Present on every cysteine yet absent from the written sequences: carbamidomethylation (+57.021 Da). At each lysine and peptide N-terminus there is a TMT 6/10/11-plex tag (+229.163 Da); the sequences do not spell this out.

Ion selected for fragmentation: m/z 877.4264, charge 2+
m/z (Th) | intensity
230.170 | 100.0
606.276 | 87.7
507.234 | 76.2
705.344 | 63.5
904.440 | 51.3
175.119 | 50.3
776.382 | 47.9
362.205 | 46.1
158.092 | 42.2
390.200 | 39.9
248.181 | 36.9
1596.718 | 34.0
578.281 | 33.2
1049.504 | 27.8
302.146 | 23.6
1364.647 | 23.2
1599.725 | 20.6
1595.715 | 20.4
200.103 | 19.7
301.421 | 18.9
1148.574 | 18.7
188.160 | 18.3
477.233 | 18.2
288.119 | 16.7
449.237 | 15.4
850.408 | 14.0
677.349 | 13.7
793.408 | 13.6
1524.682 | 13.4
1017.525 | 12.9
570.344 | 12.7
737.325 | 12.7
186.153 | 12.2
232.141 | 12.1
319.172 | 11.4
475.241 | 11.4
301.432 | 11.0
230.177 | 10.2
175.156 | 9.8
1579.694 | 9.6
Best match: CSEVAQLTEGMSGR
Confidence in the match: 99%
Not ruled out: none
Modified residues: only the fixed ones
Molecular formula: C67[13C]4H121N20[15N]O26S2
Calculated mass: 1752.8338 Da
Explained intensity: 78%
Neutral mass: 1752.838 Da
Order not shown by the fragments: T8-E9, G10-M11
Interpreted peaks:
mz,ion
175.119,y1 +R
232.141,y2 +G
319.172,y3 +S
507.234,y5 +GM
737.325,y7 +TE
850.408,y8 +L
1049.504,y10 +AQ
1148.574,y11 +V
1364.647,y13 +SE
390.200,b1 +C
477.233,b2 +S
606.276,b3 +E
705.344,b4 +V
776.382,b5 +A
904.440,b6 +Q
1017.525,b7 +L
158.092,y1-NH3
302.146,y3-NH3
362.205,a1
449.237,a2
578.281,a3
677.349,a4
200.103,int AQ
288.119,int TEG
230.170,cleaved tag

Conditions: Species sampled: Mus musculus. Conditions of this sample: run type: fraction series; material: hippocampus; time: 12 months of age; extract: RIPA-insoluble fraction (8 M urea, 2% SDS); tmt mix: wild type and N40K transgenic; fraction: 36. The proteins were cleaved with trypsin. These are HCD spectra acquired on Q Exactive HF.